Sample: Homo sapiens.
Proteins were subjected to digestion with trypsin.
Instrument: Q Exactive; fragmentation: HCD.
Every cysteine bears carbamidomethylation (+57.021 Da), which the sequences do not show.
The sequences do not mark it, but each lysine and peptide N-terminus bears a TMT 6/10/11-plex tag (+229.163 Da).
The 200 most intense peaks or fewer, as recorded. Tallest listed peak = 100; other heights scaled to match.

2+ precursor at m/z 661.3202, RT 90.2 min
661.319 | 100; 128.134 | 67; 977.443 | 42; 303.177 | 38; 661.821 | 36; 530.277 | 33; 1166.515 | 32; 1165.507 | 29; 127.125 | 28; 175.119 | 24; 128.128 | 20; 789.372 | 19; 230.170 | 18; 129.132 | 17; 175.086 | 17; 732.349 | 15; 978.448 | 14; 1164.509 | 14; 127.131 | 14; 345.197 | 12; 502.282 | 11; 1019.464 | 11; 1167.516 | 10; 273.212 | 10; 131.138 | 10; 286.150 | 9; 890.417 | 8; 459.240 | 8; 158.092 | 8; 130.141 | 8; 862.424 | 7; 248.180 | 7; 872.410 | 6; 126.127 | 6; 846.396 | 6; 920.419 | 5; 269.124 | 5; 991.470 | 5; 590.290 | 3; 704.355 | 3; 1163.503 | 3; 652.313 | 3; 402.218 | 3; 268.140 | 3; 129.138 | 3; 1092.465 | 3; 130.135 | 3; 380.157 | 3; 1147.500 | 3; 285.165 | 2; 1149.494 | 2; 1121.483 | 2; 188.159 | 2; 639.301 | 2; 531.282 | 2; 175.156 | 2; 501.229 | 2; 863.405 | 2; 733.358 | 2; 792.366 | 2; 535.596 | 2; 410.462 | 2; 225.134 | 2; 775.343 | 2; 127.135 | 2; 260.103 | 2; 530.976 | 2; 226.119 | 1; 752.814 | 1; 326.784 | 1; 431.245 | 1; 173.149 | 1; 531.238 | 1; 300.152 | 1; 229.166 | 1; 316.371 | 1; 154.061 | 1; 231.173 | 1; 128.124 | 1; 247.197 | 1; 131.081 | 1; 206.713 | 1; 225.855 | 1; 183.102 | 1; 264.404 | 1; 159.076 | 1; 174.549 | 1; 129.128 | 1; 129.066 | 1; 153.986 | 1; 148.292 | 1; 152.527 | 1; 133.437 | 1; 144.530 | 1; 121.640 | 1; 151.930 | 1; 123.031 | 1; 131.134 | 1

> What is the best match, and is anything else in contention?
DGGAW[+15.9949]GTEQR (highly likely, 90%)

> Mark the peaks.
126.127 -> reporter, 127.125 -> reporter, 127.131 -> reporter, 127.135 -> reporter, 128.124 -> reporter, 128.128 -> reporter, 128.134 -> reporter, 129.066 -> int GA, 129.128 -> reporter, 129.132 -> reporter, 129.138 -> reporter, 130.135 -> reporter, 130.141 -> reporter, 131.081 -> int GT-CO, 131.134 -> reporter, 131.138 -> reporter, 158.092 -> y1-NH3, 159.076 -> int GT, 175.119 -> y1, 230.170 -> whole tag, 231.173 -> whole tag iso1, 260.103 -> int W[+15.9949]G, 285.165 -> y2-H2O, 286.150 -> y2-NH3, 303.177 -> y2, 345.197 -> b1, 402.218 -> b2, 431.245 -> a3, 459.240 -> b3, 502.282 -> a4, 530.277 -> b4, 531.282 -> b4 iso1, 590.290 -> y5, 652.313 -> precursor-H2O++, 661.319 -> precursor++, 661.821 -> precursor++ iso1, 704.355 -> a5, 732.349 -> b5, 733.358 -> b5 iso1, 775.343 -> y6-NH3, 789.372 -> b6, 792.366 -> y6, 862.424 -> a7, 863.405 -> y7, 872.410 -> b7-H2O, 890.417 -> b7, 920.419 -> y8, 977.443 -> y9, 978.448 -> y9 iso1, 991.470 -> a8, 1019.464 -> b8

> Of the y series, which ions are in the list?
y1, y2, y5, y6, y7, y8 and y9.

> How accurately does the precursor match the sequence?
Expected m/z 661.3203; deviation -0.2 ppm.